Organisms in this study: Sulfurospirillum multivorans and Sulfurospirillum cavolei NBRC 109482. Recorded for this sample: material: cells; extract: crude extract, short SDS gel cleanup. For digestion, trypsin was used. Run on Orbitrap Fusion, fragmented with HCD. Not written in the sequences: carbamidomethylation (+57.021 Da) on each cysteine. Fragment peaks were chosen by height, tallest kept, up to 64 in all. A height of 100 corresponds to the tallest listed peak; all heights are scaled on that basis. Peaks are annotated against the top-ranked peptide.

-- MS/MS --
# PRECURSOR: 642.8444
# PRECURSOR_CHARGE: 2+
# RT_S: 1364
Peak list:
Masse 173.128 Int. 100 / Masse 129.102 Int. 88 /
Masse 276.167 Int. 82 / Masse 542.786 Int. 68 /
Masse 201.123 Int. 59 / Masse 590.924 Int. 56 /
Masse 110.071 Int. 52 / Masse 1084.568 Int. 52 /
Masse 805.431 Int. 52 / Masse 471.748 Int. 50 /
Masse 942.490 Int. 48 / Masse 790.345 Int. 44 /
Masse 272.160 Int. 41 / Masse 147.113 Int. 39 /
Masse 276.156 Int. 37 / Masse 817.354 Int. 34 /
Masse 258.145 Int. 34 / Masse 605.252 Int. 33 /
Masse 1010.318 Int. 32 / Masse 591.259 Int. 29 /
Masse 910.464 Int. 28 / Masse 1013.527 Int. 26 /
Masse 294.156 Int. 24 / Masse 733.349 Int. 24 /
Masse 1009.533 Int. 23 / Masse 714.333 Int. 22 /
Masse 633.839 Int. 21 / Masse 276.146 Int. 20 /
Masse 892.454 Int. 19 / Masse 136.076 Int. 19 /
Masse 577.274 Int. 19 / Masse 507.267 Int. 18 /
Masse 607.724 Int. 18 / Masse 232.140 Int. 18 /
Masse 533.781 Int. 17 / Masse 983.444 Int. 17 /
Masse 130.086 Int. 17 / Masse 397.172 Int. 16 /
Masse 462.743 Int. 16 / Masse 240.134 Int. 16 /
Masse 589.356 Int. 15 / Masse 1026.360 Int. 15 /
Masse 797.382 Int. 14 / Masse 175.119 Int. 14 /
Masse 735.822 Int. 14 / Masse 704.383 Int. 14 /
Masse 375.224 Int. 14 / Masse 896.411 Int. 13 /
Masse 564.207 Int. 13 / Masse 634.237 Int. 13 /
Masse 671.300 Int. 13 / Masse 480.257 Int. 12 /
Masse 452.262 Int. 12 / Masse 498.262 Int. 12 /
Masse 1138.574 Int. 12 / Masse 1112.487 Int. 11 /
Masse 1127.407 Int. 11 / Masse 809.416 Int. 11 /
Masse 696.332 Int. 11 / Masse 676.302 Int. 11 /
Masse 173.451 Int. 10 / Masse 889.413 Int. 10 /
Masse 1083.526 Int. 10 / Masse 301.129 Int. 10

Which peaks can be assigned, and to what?
- 110.071: imm H
- 129.102: y1-18
- 130.086: y1-17
- 147.113: y1
- 173.128: a2
- 201.123: b2
- 258.145: y2-18
- 272.160: b3
- 276.156: y2
- 375.224: y3
- 452.262: a5
- 462.743: y8-18^2
- 471.748: y8^2
- 480.257: b5
- 498.262: y9-18^2
- 507.267: y9^2
- 533.781: y10-18^2
- 542.786: y10^2
- 589.356: y5
- 633.839: prec-18^2
- 696.332: b7
- 704.383: y6
- 797.382: b8
- 805.431: y7
- 892.454: b9-18
- 910.464: b9
- 942.490: y8
- 1009.533: b10
- 1013.527: y9
- 1084.568: y10
- 1138.574: b11

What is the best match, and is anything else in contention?
  TVAAHTDTLVEK - 0.99
Another precursor seems to contribute: GVHYETQESYKDEEGR/3 at m/z 642.95, with y1 175.119, y2 232.140, b3 294.156, y5 605.252, y6 733.349, y7 896.411, y8 983.444, y9 1112.487